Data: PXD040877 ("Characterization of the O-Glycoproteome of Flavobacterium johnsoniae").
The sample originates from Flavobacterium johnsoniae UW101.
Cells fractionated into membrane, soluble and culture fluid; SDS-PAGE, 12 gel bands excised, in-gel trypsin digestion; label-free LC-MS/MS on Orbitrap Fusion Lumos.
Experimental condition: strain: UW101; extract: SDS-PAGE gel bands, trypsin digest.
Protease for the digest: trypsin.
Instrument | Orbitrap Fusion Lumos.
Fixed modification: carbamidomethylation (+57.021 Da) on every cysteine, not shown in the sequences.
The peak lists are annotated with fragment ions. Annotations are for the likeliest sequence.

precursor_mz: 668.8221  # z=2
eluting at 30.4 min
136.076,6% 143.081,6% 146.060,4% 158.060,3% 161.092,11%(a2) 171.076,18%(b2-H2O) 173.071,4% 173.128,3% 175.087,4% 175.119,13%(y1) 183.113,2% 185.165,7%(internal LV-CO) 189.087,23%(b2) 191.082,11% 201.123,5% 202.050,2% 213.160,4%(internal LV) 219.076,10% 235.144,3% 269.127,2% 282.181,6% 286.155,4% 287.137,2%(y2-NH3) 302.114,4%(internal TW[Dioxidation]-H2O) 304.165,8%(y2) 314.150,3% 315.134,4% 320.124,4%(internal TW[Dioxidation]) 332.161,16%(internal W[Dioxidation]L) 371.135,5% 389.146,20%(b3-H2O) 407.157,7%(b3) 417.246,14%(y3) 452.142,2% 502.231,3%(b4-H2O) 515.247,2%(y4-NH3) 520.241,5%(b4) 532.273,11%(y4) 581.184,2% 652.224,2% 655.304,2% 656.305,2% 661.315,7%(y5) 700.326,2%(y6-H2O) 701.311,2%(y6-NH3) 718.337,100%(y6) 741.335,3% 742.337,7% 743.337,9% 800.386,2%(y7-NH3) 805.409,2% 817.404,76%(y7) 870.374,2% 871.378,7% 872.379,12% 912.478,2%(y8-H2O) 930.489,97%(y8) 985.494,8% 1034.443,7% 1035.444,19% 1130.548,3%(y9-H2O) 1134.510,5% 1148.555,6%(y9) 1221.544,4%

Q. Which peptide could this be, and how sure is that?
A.
  STW[Dioxidation]LVGEDIER	0.90

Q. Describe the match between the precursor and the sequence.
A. Taking 668.8226 as the calculated m/z, the error equals -0.8 ppm.